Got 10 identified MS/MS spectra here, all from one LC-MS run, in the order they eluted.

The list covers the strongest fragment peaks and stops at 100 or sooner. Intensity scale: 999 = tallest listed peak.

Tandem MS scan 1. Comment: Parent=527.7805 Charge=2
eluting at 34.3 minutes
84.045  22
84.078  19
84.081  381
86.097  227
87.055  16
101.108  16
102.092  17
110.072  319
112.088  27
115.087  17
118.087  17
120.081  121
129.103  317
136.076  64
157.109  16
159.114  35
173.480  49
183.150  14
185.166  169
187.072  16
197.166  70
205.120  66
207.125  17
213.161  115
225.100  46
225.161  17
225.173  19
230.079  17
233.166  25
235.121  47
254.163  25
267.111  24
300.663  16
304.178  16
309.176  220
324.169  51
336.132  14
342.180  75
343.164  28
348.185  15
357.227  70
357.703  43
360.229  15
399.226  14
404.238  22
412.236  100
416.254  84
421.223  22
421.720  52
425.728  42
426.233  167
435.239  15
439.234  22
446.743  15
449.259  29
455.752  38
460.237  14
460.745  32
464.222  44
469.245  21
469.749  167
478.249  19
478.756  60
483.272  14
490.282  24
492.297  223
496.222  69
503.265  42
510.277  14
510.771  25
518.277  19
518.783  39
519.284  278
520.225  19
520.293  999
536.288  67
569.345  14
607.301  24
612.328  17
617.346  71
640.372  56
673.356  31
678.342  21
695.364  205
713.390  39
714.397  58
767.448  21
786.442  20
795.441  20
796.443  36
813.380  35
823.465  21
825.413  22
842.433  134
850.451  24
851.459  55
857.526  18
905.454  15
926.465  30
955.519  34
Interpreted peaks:
84.045  imm(E-H2O)
84.081  imm(K-NH3)
86.097  imm(L/I)
87.055  imm(N)
101.108  a1
110.072  imm(H)
118.087  y1
205.120  y2
225.161  b2-NH3
324.169  y3-H2O
342.180  y3
425.728  b7++
460.237  b8-H2O++
469.245  b8++
518.783  precursor-H2O++
713.390  b6
813.380  y7
850.451  b7
926.465  y8
Suggested sequence: KINDLEHSV
Estimated confidence: confident
Intensity explained: 21%
Cleavages seen: 5 of 8
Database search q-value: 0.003
From protein: Jouberin (AHI1, Q8N157)
Probably co-isolated: RLSYPPHSV, 2+, precursor 528.29. Ions: b3 357.227, y4 439.234, b4 520.293, y5 536.288, b5 617.346, b6 714.397, b7 851.459

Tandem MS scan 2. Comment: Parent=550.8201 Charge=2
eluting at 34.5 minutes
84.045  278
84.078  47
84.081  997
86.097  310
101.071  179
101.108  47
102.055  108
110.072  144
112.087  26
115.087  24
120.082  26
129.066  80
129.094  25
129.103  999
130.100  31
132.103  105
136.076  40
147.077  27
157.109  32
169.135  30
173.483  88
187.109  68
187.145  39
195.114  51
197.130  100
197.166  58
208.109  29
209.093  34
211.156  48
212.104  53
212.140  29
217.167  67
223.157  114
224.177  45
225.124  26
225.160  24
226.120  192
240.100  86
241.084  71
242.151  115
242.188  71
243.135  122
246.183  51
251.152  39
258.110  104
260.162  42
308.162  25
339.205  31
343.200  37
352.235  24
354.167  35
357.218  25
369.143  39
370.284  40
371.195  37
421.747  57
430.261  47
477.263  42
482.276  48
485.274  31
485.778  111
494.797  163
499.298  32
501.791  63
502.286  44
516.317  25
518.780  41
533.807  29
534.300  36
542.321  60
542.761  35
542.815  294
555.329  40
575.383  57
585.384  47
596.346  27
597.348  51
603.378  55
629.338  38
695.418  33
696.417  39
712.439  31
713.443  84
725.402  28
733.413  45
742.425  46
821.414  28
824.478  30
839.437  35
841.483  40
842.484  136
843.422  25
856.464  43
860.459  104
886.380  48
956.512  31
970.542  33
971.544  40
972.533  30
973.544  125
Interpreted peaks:
84.045  imm(E-H2O)
84.081  imm(K-NH3)
86.097  imm(L/I)
101.071  imm(Q)
101.108  a1
102.055  imm(E)
132.103  y1
224.177  b2-H2O
225.160  b2-NH3
242.151  y2-H2O
242.188  b2
243.135  y2-NH3
260.162  y2
370.284  b3
371.195  y3-H2O
485.274  b8++
695.418  b6-NH3
712.439  b6
841.483  b7
972.533  y8
Suggested sequence: KLKDVQEQL
Estimated confidence: fairly confident
Intensity explained: 33%
Cleavages seen: 6 of 8
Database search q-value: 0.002
From protein: Rho-associated protein kinase 2 (ROCK2, O75116)

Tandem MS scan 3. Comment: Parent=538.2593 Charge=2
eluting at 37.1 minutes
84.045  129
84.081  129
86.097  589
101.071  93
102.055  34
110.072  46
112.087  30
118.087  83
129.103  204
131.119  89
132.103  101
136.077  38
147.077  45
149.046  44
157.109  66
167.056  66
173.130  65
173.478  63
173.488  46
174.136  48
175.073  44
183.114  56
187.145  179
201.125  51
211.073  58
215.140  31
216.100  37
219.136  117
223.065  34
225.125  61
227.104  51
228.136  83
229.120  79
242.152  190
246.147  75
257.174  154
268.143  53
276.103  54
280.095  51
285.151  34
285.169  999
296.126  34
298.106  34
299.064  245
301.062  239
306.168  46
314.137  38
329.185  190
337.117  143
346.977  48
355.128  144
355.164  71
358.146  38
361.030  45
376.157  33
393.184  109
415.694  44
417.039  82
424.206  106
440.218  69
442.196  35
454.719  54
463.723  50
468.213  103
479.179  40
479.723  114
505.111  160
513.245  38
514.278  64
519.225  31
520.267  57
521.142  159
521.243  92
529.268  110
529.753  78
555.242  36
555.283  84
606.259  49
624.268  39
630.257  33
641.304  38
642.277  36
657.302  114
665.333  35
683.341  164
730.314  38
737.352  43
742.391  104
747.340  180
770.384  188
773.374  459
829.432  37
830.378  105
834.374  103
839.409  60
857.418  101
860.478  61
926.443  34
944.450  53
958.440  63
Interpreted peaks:
84.045  imm(E-H2O)
86.097  imm(L/I)
101.071  imm(Q)
102.055  imm(E)
118.087  y1
225.125  b2-NH3
228.136  y2-H2O
229.120  y2-NH3
242.152  b2
246.147  y2
296.126  int. SPE-H2O
314.137  int. SPE
329.185  b3
355.164  int. PEQ
376.157  y3-NH3
393.184  y3
442.196  int. QSPE
521.243  y4
529.753  precursor-NH3++
555.283  b5
630.257  int. PEQM(+15.99)Q
665.333  b6-H2O
683.341  b6
730.314  y6-NH3
747.340  y6
830.378  b7
834.374  y7
958.440  b8
Suggested sequence: IQSPEQM(+15.99)QV
Estimated confidence: confident
Intensity explained: 30%
Cleavages seen: 6 of 8
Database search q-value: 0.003
From protein: Thymidine phosphorylase (TYMP, P19971)

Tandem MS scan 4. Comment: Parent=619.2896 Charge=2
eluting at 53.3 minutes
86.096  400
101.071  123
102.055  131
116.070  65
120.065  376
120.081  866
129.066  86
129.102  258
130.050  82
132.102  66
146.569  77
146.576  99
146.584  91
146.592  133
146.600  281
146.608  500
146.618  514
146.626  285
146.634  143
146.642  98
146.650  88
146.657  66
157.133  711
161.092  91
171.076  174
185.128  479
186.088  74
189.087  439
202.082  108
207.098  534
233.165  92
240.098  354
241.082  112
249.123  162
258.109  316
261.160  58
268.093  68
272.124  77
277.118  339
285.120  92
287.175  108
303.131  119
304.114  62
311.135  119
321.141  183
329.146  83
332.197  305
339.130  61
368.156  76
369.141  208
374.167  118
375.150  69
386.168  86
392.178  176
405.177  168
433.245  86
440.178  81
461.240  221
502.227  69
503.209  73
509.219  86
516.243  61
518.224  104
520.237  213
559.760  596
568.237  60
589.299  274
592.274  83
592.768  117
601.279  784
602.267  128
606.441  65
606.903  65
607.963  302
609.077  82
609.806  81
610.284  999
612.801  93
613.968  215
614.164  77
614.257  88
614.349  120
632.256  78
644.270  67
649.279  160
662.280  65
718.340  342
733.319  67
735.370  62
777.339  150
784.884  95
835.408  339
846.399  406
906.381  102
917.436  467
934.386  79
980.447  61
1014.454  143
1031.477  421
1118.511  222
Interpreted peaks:
86.096  imm(L/I)
101.071  imm(Q)
102.055  y1-H2O
120.065  y1
120.081  imm(F)
157.133  a2
185.128  b2
186.088  int. AN
189.087  y2-H2O
202.082  int. NS
207.098  y2
233.165  int. LF-CO
240.098  int. EQ-H2O
249.123  int. FE-CO
258.109  int. EQ
261.160  int. LF
277.118  int. FE
303.131  y3-H2O
304.114  y3-NH3
311.135  int. EQA-H2O
321.141  y3
329.146  int. EQA
332.197  b3
368.156  int. QEQ-H2O
374.167  y4-H2O
375.150  y4-NH3
386.168  int. QEQ
392.178  y4
405.177  int. FEQ
433.245  a4
461.240  b4
502.227  y5-H2O
503.209  y5-NH3
520.237  y5
589.299  b5
610.284  precursor-H2O++
632.256  y6-NH3
649.279  y6
718.340  b6
777.339  y7
846.399  b7
906.381  y8
917.436  b8
1014.454  b9-NH3
1031.477  b9
1118.511  b10
Suggested sequence: ALFEQEQANST
Estimated confidence: confident
Intensity explained: 59%
Cleavages seen: 9 of 10
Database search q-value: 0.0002
From protein: Chondroitin sulfate glucuronyltransferase (CHPF2, Q9P2E5)

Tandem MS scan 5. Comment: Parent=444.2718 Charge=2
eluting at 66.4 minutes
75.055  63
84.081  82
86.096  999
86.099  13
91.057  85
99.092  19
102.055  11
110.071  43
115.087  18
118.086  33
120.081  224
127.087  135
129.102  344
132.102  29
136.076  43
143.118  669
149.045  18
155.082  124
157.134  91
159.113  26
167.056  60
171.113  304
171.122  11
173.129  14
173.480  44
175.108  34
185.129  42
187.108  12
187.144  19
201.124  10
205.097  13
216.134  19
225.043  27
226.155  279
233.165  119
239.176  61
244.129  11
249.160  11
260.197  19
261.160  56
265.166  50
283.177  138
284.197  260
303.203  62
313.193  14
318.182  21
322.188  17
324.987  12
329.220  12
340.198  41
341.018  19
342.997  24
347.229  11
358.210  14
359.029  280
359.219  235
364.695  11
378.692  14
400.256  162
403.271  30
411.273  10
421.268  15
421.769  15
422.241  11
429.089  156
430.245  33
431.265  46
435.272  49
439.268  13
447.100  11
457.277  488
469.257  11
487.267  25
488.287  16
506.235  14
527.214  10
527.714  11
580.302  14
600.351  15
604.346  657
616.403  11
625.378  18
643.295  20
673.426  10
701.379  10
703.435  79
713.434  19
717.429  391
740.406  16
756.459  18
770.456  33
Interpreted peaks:
84.081  imm(K-NH3)
86.096  imm(L/I)
118.086  y1
120.081  imm(F)
127.087  int. GP-CO
143.118  a2
155.082  int. GP
171.113  b2
175.108  y2
205.097  int. FG
226.155  int. PK
233.165  int. LF-CO
261.160  int. LF
283.177  int. GPK
284.197  b3
303.203  y3
318.182  int. LFG
340.198  int. GPKG
359.219  y7++
400.256  y4
403.271  a4
430.245  int. FGPK
431.265  b4
457.277  y5
488.287  b5
604.346  y6
713.434  b7
717.429  y7
770.456  b8
Suggested sequence: GILFGPKGV
Estimated confidence: confident
Intensity explained: 72%
Cleavages seen: 7 of 8
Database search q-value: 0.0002
From protein: Cysteine-rich protein 2 (CRIP2, P52943)
Probably co-isolated: ALSGVLSKI, 2+, precursor 444.28. Ions: y1 132.102, b2 185.129, y2 260.197, y3 347.229, y6 616.403, y7 703.435, b8 756.459

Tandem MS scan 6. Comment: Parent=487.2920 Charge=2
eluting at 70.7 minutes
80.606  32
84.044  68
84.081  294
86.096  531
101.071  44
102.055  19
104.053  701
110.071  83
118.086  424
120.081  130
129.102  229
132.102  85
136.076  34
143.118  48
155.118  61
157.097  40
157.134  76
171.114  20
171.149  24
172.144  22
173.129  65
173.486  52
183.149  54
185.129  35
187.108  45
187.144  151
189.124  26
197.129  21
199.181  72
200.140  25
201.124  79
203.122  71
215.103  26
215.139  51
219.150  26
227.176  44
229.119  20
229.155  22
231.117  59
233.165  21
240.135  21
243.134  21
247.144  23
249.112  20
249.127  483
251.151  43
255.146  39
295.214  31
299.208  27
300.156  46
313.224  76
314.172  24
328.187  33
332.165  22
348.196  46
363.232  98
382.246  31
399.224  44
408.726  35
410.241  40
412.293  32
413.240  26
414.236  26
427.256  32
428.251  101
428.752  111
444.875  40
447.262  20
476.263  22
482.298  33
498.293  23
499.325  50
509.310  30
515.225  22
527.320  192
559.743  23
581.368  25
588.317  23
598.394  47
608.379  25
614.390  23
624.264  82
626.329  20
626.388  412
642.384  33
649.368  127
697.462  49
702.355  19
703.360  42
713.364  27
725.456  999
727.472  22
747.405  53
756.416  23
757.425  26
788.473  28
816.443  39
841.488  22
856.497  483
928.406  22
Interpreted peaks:
84.081  imm(K-NH3)
86.096  imm(L/I)
104.053  imm(M)
118.086  y1
157.134  int. AI-CO
172.144  a2
185.129  int. AI
187.108  int. DV-CO
200.140  b2
201.124  int. ID-CO
215.103  int. DV
229.119  int. ID
231.117  y2-H2O
249.127  y2
295.214  b3-H2O
300.156  int. AID
313.224  b3
314.172  int. DVV
328.187  int. IDV
348.196  y3
363.232  b7++
399.224  int. AIDV
410.241  b4-H2O
413.240  int. DVVV
427.256  int. IDVV
428.251  b4
428.752  b8++
447.262  y4
499.325  a5
509.310  b5-H2O
527.320  b5
598.394  a6
608.379  b6-H2O
626.388  b6
697.462  a7
725.456  b7
856.497  b8
Suggested sequence: KAIDVVVMV
Estimated confidence: confident
Intensity explained: 68%
Cleavages seen: 7 of 8
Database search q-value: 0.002
From protein: TRAF3-interacting protein 1 (TRAF3IP1, Q8TDR0)

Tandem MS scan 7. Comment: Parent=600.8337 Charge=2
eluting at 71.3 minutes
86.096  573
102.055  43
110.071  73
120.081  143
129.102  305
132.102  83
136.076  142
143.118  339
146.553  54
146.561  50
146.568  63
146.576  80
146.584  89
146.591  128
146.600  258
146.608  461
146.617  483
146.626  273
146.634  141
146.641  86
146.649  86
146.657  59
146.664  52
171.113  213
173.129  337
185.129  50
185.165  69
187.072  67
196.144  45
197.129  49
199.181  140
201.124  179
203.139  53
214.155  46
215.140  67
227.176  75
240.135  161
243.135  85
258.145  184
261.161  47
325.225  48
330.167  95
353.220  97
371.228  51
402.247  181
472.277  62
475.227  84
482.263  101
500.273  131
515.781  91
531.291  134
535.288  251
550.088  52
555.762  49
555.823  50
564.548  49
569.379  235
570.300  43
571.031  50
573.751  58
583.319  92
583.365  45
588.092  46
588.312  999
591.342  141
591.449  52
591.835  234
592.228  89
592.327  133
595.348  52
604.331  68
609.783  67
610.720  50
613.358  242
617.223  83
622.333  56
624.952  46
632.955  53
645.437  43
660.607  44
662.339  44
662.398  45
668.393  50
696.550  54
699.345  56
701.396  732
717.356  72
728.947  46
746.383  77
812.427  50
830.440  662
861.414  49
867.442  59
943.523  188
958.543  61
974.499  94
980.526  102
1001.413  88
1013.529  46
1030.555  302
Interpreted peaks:
86.096  imm(L/I)
102.055  imm(E)
132.102  y1
143.118  a2
171.113  b2
173.129  int. LS-CO
187.072  int. GE
201.124  int. LS
215.140  int. LE-CO
240.135  b3-H2O
243.135  int. LE
258.145  b3
330.167  int. SLE
353.220  b4-H2O
371.228  b4
402.247  y3
472.277  a5
482.263  b5-H2O
500.273  b5
515.781  y9++
531.291  y4
535.288  b10++
570.300  y5-H2O
588.312  y5
591.835  precursor-H2O++
592.327  precursor-NH3++
595.348  b6-H2O
613.358  b6
701.396  y6
812.427  y7-H2O
830.440  y7
943.523  y8
1013.529  y9-NH3
1030.555  y9
Suggested sequence: GLSLEIGENRL
Estimated confidence: confident
Intensity explained: 54%
Cleavages seen: 8 of 10
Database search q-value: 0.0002
From protein: PIH1 domain-containing protein 1 (PIH1D1, Q9NWS0)

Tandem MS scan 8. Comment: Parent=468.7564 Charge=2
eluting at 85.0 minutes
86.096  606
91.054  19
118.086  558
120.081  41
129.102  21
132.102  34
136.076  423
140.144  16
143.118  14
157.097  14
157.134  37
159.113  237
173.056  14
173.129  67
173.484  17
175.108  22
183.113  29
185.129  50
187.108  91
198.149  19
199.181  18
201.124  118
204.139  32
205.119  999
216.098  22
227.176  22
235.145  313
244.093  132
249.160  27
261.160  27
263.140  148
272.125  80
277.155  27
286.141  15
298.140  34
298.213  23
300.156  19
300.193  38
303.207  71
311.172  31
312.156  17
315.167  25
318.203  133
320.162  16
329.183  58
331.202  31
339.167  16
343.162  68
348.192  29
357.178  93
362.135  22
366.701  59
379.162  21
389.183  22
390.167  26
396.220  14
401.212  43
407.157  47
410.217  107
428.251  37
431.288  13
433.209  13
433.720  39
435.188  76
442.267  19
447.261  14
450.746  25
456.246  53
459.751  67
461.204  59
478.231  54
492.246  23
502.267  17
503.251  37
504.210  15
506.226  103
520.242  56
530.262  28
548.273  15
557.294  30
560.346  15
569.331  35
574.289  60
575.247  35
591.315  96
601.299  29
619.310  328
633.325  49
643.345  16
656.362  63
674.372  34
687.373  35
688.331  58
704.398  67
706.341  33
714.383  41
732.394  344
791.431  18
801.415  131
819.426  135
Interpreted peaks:
86.096  imm(L/I)
118.086  y1
129.102  int. VG-CO
136.076  imm(Y)
157.097  int. VG
157.134  int. AI-CO
173.056  int. GD
173.129  int. LS-CO
183.113  int. LS-H2O
185.129  int. AI
187.108  y2-H2O
199.181  int. IL-CO
201.124  int. LS
205.119  y2
227.176  int. IL
235.145  a2
244.093  int. GDA
263.140  b2
272.125  int. VGD
298.213  int. AIL
300.156  int. DAI
300.193  y3-H2O
318.203  y3
320.162  b3
343.162  int. VGDA
357.178  int. GDAI
431.288  y4
435.188  b4
459.751  precursor-H2O++
478.231  a5
506.226  b5
591.315  a6
601.299  b6-H2O
619.310  b6
656.362  y7-H2O
674.372  y7
704.398  a7
714.383  b7-H2O
732.394  b7
791.431  a8
801.415  b8-H2O
819.426  b8
Suggested sequence: YVGDAILSV
Estimated confidence: confident
Intensity explained: 74%
Cleavages seen: 7 of 8
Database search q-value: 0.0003
From protein: Beta-1-syntrophin (SNTB1, Q13884)

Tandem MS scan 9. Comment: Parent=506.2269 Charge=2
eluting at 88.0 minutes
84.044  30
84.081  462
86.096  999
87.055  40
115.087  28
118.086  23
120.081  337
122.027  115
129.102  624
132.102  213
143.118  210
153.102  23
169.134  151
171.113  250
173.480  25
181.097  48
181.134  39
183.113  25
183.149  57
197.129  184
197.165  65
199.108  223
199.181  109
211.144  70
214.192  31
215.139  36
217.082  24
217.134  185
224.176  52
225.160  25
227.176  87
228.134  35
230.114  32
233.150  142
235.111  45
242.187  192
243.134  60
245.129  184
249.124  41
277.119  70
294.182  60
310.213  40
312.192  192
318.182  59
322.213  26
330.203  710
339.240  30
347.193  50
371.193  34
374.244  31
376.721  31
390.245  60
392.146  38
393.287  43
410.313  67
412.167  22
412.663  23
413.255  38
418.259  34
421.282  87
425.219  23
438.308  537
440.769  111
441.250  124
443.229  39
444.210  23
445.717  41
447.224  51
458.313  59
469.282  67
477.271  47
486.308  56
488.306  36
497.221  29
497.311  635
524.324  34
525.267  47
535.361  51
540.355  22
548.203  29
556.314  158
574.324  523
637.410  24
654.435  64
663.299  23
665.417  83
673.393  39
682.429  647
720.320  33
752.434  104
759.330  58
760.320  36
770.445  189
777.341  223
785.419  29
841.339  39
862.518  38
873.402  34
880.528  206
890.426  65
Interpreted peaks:
84.044  imm(E-H2O)
86.096  imm(L/I)
87.055  imm(N)
120.081  imm(F)
122.027  y1
143.118  a2
153.102  b2-H2O
171.113  b2
235.111  y2
318.182  b3
392.146  int. FED
444.210  int. DTNL
447.224  b4
497.221  precursor-H2O++
548.203  y5-NH3
663.299  b6
759.330  b7-H2O
760.320  b7-NH3
777.341  b7
841.339  y7
873.402  b8-NH3
890.426  b8
Suggested sequence: GLFEDTNLC
Estimated confidence: confident
Intensity explained: 23%
Cleavages seen: 6 of 8
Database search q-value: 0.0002

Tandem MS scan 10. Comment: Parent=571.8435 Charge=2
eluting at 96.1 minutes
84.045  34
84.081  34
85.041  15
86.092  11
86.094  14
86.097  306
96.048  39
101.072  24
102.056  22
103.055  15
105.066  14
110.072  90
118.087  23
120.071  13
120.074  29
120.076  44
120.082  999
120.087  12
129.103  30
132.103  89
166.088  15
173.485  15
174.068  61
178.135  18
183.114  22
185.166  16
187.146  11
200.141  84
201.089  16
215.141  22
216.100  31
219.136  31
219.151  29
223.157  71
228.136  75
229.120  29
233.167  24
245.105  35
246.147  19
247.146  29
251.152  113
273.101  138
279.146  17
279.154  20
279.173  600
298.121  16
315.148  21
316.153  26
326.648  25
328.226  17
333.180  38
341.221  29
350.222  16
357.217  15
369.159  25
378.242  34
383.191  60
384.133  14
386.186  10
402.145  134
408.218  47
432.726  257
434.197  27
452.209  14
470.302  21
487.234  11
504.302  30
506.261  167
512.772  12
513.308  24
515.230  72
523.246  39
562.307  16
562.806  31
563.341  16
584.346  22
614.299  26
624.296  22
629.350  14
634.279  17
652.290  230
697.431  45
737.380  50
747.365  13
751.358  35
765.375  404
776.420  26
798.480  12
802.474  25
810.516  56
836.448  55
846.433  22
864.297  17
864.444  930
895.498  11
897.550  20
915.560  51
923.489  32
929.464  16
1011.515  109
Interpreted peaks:
84.045  imm(Q-NH3)
84.081  imm(K-NH3)
86.097  imm(L/I)
101.072  imm(Q)
118.087  y1
200.141  a2
228.136  b2
229.120  y2-NH3
246.147  y2
316.153  y3-NH3
333.180  y3
341.221  b3
504.302  b9-H2O++
513.308  b9++
584.346  b5
697.431  b6
802.474  y7
810.516  b7
897.550  b8
915.560  y8
Suggested sequence: NLIKDIISQV
Estimated confidence: fairly confident
Intensity explained: 14%
Cleavages seen: 7 of 9
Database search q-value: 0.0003
From protein: Rho guanine nucleotide exchange factor 18 (ARHGEF18, Q6ZSZ5)

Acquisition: The sample originates from Homo sapiens. Experimental condition: run type: fraction series; strain: SK-N-MC expressing HLA-A*02:01; material: cells; health: Ewing sarcoma; treatment: interferon gamma; dose: 100 IU/mL; time: 24 h; extract: HLA class I peptides (bb7.2 immunoprecipitation); fraction: 4. The analysis was done without digesting the sample with a protease. Which instrument and fragmentation? Orbitrap Fusion and HCD.